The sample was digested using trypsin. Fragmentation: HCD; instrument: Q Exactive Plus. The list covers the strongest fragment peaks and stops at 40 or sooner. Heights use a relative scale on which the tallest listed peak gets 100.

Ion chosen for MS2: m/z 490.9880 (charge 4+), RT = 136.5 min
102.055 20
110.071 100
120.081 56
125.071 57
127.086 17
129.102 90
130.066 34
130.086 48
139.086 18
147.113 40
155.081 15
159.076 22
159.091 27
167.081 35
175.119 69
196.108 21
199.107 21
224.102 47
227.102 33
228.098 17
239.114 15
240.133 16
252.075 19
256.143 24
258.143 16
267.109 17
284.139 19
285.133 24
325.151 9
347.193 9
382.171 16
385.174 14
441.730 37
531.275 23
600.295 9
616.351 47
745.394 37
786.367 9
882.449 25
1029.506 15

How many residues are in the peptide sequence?
17 residues.

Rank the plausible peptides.
TGS(+79.97)PGPELLFHEGQQKR
Est. probability: 98%
Next best: nothing close

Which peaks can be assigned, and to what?
175.119	y1
616.351	y5
745.394	y6
882.449	y7
441.730	y7²⁺
159.076	b2
228.098	b3-H3PO4
325.151	b4-H3PO4
382.171	b5-H3PO4
102.055	E immonium
110.071	H immonium
120.081	F immonium

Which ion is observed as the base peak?
m/z 110.071 = H immonium; the immonium ion of histidine.

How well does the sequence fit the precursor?
Taking 490.9874 as the calculated m/z, the error equals +1.3 ppm.

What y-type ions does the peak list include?
y1, y5, y6 and y7.

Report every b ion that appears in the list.
b2.